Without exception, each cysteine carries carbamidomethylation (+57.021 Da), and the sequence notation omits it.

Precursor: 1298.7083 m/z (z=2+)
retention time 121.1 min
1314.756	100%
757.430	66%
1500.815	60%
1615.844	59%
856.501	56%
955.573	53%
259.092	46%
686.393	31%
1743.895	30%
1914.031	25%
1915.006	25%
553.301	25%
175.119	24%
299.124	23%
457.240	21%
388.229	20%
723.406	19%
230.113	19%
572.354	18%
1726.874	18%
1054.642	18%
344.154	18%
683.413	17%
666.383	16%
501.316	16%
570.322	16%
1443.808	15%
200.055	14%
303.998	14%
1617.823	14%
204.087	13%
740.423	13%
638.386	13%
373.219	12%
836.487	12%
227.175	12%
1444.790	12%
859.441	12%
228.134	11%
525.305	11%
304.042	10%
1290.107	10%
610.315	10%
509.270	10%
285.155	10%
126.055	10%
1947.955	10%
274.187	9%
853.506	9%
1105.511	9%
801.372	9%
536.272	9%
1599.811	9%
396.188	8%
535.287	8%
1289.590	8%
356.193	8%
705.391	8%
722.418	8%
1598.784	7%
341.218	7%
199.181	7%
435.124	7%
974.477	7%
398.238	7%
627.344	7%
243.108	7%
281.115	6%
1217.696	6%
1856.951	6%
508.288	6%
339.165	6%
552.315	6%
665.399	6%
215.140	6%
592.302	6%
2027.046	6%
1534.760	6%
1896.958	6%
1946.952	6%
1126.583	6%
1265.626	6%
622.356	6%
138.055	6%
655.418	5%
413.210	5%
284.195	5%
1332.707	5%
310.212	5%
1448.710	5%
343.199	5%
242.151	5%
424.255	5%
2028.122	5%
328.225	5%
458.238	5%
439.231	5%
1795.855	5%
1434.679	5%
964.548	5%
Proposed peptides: {"LLTQNLGLQN(+0.98)GEPYVVVANALNVR": 0.99}
PTMs: deamidation on N10
Elemental formula: C115H190N32O36
Matched intensity: 67%
Bond coverage: 21 of 23
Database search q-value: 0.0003
Measured neutral mass: 2595.402 Da
Stretches of unproven order: Q4-N5
Marked peaks:
175.119: y1
199.181: a2
215.140: int. LT
227.175: b2
228.134: int. NL
230.113: int. TQ
242.151: int. LQ
243.108: int. QN
274.187: y2
284.195: int. LGL
285.155: int. NLG
310.212: b3-18
328.225: b3
343.199: int. LTQ
344.154: int. TQN
356.193: int. QNL
388.229: y3
398.238: int. NLGL
457.240: int. LTQN
501.316: y4
552.315: b5-18
553.301: b5-17
570.322: b5
572.354: y5
655.418: a6
665.399: b6-18
666.383: b6-17
683.413: b6
686.393: y6
722.418: b7-18
723.406: b7-17
740.423: b7
757.430: y7
836.487: b8-17
853.506: b8
856.501: y8
955.573: y9
964.548: b9-17
1054.642: y10
1126.583: y21-17^2
1217.696: y11
1265.626: b12-17
1314.756: y12
1443.808: y13
1500.815: y14
1615.844: y15
1726.874: y16-17
1743.895: y16
1856.951: y17
1896.958: y18-17
1914.031: y18

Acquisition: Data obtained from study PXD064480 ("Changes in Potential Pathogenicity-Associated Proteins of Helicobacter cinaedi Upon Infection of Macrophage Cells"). The sample is from Helicobacter cinaedi CCUG 18818 = ATCC BAA-847. Digested with trypsin. Spectra were acquired on Q Exactive HF.